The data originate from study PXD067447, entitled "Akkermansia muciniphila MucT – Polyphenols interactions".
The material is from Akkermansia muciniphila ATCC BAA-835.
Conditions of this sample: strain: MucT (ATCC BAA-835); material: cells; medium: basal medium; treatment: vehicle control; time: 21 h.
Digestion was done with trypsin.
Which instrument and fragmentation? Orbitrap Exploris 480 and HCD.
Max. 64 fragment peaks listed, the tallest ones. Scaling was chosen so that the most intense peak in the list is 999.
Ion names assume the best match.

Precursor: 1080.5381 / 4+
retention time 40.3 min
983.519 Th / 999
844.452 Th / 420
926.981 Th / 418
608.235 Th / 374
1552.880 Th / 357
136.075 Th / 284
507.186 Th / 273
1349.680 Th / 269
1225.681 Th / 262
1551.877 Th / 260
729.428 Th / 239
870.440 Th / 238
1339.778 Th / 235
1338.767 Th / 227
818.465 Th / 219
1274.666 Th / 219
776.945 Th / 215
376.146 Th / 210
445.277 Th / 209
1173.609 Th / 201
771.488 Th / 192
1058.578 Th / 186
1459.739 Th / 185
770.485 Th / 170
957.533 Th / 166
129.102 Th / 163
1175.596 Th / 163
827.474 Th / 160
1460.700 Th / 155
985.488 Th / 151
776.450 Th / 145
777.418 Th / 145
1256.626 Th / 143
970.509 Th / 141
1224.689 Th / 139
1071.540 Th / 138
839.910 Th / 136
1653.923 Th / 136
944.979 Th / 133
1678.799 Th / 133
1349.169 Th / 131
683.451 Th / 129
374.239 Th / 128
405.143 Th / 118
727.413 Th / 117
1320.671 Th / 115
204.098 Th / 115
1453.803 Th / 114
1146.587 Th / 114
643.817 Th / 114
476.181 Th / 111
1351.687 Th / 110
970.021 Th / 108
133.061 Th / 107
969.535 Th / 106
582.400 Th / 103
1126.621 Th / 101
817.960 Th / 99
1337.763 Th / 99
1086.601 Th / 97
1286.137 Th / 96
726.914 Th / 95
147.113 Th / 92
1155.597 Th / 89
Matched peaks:
129.102: y1-18
136.075: imm(Y)
147.113: y1
374.239: y3
445.277: y4
643.817: b11^2
729.428: y7
844.452: y8
870.440: b15^2
926.981: b16^2
957.533: y9
983.519: b17^2
1058.578: y10
1146.587: b20^2
1155.597: b10
1173.609: y11
1256.626: b22^2
1274.666: y12
1320.671: b24^2
1349.169: b25^2
1349.680: b25^2 13C
1459.739: y14
Leading candidate: AVVDRYKAHDMPLGWLLPNDGYGAGYGQTDTLDGNIANLK
P(correct): 0.90
Mods: none
Chemical formula: C192H292N52O60S
Theoretical neutral mass: 4318.1117 Da
Bond coverage: 19 of 39
Taxon: Akkermansia muciniphila
Neutral mass: 4318.123 Da
Order taken from the database: A1-D10, P12-W15, P18-D20, G21-Y22, G23-A24, G27-Q28, G34-I36, N38-L39
Apparently also in the isolation window: KVLAGLTSPEEVLNVTMGDAN [z=2] - y1 133.061, y2 204.098, y4 376.146, y5 507.186, b6 582.400, y6 608.235, b7 683.451, b12 1224.689, b13 1337.763